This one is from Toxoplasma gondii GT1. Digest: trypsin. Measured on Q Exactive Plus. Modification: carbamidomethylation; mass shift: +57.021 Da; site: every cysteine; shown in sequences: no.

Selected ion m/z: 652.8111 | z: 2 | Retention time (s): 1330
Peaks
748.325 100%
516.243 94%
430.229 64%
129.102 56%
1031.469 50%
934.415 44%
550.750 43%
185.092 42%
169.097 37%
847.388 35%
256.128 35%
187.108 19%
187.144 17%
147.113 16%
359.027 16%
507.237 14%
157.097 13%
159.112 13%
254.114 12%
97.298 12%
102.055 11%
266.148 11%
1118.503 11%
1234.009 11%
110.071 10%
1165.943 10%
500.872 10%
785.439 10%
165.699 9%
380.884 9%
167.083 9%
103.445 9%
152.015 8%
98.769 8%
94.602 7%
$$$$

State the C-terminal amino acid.
Lysine, K.

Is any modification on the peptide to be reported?
Nope.

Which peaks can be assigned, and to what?
y1 +K	147.113
y4 +PGE	430.229
y7 +GTC	748.325
y8 +V	847.388
y9 +S	934.415
y10 +P	1031.469
y10++	516.243
y11 +S	1118.503
b2 +VS	187.108
y1-H2O	129.102
y10-H2O++	507.237
y11-H2O++	550.750
b2-H2O	169.097
b3-H2O	256.128
a2	159.112
int(VG)	157.097
int(SP)	185.092
imm E	102.055

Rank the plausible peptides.
VSSPSVGTCPGEK
Match probability: 0.99

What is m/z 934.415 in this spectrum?
Ion y9 is the peak at m/z 934.415: the last 9 residues (SVGTCPGEK), charge 1+.

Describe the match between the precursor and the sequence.
m/z calculated: 652.8112. Resulting error: -0.1 ppm.

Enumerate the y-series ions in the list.
y1, y4, y7, y8, y9, y10 and y11.

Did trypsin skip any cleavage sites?
No, none.